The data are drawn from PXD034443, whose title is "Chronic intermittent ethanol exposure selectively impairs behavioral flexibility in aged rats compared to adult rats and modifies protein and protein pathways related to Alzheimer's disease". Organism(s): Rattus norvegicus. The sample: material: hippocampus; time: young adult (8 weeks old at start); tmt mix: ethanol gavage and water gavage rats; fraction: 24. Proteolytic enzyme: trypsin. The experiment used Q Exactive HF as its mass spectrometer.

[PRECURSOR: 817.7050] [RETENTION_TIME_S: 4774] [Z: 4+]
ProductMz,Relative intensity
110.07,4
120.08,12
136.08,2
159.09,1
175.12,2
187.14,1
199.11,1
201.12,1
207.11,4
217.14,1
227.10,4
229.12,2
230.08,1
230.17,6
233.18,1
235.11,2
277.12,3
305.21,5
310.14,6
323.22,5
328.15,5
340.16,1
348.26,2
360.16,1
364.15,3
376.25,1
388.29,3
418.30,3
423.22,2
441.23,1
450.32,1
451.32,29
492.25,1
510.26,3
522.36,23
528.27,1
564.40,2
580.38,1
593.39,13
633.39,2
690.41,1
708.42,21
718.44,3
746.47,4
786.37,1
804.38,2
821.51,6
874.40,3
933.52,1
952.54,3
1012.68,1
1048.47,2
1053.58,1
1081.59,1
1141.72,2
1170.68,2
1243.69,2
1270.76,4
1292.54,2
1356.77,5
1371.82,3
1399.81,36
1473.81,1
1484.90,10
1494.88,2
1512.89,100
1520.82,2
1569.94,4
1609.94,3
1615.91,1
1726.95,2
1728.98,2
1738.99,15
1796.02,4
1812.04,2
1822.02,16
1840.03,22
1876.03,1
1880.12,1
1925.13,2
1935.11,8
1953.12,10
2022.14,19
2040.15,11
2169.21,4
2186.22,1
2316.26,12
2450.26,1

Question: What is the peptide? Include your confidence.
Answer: FK[TMTpro]K[TMTpro]EEEIPETISFEMLDAAK[TMTpro]
Match probability: 0.99

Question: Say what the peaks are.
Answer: 120.08 is immonium F, 199.11 is PE-CO internal, 201.12 is IS internal, 207.11 is SF-CO internal, 227.10 is PE internal, 229.12 is LD internal, 235.11 is SF internal, 277.12 is FE internal, 305.21 is cleaved tag, 310.14 is PET-H2O internal, 328.15 is PET internal, 360.16 is MLD internal, 364.15 is SFE internal, 441.23 is IPET internal, 451.32 is y1+, 522.36 is y2+, 528.27 is PETIS internal, 580.38 is b2+, 593.39 is y3+, 690.41 is y4-H2O+, 708.42 is y4+, 821.51 is y5+, 952.54 is y6+, 1012.68 is b3+, 1081.59 is y7+, 1141.72 is b4+, 1270.76 is b5+, 1371.82 is a6+, 1399.81 is b6+, 1484.90 is a7+, 1494.88 is b7-H2O+, 1512.89 is b7+, 1609.94 is b8+, 1738.99 is b9+, 1812.04 is a10+, 1822.02 is b10-H2O+, 1840.03 is b10+, 1925.13 is a11+, 1935.11 is b11-H2O+, 1953.12 is b11+, 2022.14 is b12-H2O+, 2040.15 is b12+, 2169.21 is b13-H2O+, 2316.26 is b14+

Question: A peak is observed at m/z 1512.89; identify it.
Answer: m/z 1512.89, ion b7+, the first 7 residues (FKKEEEI), charge 1+.

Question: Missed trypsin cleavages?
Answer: 2 in total, after K2 and K3.

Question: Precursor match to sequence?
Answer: By calculation the m/z is 817.7055, which means an error of -0.6 ppm.

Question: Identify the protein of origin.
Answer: Protein FAM162A (Fam162a, Q4QQV3), residues 78 to 97; number of other genes with the same peptide: 1.